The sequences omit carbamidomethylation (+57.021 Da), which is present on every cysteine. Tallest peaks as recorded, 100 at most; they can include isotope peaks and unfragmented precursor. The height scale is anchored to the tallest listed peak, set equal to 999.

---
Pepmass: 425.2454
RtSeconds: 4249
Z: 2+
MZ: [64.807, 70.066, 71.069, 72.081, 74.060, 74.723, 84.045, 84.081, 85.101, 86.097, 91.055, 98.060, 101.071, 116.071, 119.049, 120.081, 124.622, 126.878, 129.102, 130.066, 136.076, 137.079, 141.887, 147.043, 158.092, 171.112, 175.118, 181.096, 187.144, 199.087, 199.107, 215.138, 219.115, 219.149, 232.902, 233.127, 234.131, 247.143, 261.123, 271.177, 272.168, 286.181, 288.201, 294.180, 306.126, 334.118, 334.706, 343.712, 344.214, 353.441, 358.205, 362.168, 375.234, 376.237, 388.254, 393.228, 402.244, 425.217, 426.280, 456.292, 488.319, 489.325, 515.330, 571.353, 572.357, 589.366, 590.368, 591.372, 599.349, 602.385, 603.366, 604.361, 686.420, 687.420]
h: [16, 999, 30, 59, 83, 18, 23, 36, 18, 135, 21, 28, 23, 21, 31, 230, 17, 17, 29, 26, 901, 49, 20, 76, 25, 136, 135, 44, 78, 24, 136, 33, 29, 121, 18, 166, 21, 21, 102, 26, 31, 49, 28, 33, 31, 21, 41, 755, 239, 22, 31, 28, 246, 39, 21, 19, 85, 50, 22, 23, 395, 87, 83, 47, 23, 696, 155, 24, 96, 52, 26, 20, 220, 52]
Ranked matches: {"YPTLSLR": "secure"}
Chemical formula: C39H64N10O11
Backbone bonds with an ion: 6 of 6
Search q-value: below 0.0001
Source protein: Isoleucine--tRNA ligase (ileS, A0ABM5LW45)
Residues: 903-909
Protein's organism: Bacillus atrophaeus
Measured neutral mass: 848.476 Da
Stretches of unproven order: none
Fragment ions: 70.066 [imm. P] | 71.069 [imm. P M+1] | 74.060 [imm. T] | 86.097 [imm. L/I] | 136.076 [imm. Y] | 137.079 [imm. Y M+1] | 158.092 [y1-NH3] | 171.112 [int PT-CO] | 175.118 [y1] | 181.096 [int PT-H2O] | 187.144 [int TL-CO] | 199.107 [int PT] | 215.138 [int TL] | 233.127 [a2] | 234.131 [a2 M+1] | 261.123 [b2] | 271.177 [y2-NH3] | 286.181 [y5-H2O(2+)] | 288.201 [y2] | 334.706 [y6-H2O(2+)] | 343.712 [y6(2+)] | 344.214 [y6(2+) M+1] | 358.205 [y3-NH3] | 362.168 [b3] | 375.234 [y3] | 376.237 [y3 M+1] | 488.319 [y4] | 489.325 [y4 M+1] | 571.353 [y5-H2O] | 572.357 [y5-H2O M+1] | 589.366 [y5] | 590.368 [y5 M+1] | 591.372 [y5 M+2] | 686.420 [y6] | 687.420 [y6 M+1]

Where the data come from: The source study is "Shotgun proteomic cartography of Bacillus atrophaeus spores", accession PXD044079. The sample material stems from Bacillus atrophaeus ATCC 9372. Shotgun proteomics was used to catalogue the proteome of Bacillus atrophaeus spores, a biological indicator used to test decontamination procedures. Four spore protein samples were analysed. enzyme=trypsin. Instrument used: Q Exactive HF.